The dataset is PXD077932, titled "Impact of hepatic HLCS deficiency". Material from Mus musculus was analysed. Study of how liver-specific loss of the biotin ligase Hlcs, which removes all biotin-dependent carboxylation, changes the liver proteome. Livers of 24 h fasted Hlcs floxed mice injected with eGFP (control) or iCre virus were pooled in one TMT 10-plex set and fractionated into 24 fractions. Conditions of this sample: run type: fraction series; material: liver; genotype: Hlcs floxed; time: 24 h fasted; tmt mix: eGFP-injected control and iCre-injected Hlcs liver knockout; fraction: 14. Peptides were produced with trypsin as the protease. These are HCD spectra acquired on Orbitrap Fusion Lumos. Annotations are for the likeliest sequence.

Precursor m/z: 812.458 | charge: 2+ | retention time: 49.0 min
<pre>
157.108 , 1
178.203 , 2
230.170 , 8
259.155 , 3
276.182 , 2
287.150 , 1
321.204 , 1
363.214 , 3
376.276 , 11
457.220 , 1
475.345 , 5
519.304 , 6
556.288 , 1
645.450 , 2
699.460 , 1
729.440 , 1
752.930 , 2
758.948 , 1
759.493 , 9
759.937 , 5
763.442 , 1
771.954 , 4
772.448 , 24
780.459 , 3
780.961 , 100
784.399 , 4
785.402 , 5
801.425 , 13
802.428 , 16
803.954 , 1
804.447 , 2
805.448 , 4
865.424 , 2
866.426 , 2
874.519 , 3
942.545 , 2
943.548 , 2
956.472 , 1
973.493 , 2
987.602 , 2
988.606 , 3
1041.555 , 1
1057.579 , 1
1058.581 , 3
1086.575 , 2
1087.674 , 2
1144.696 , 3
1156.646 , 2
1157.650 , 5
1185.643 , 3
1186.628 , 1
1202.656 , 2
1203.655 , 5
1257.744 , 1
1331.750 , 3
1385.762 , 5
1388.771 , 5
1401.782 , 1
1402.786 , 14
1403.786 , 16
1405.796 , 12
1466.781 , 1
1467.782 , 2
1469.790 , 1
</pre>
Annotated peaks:
- 376.276: y1 +K(+229.16)
- 475.345: y2 +V
- 645.450: y4 +GI
- 759.493: y5 +N
- 874.519: y6 +D
- 987.602: y7 +I
- 865.424: b7
- 287.150: b2-NH3
- 801.425: b7-CH4SO
- 276.182: a2
- 363.214: a3
- 780.459: p-CH4SO++
- 230.170: cleaved tag
First choice: RFSM(+15.99)VIDNGIVK(+229.16)
Conf.: 90%
Modified residues: oxidation on M4 and a TMT 6/10/11-plex tag on K12 | Intensity explained: 18% | Bonds covered: 6 of 11 | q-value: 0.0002 | Precursor neutral mass: 1622.901 Da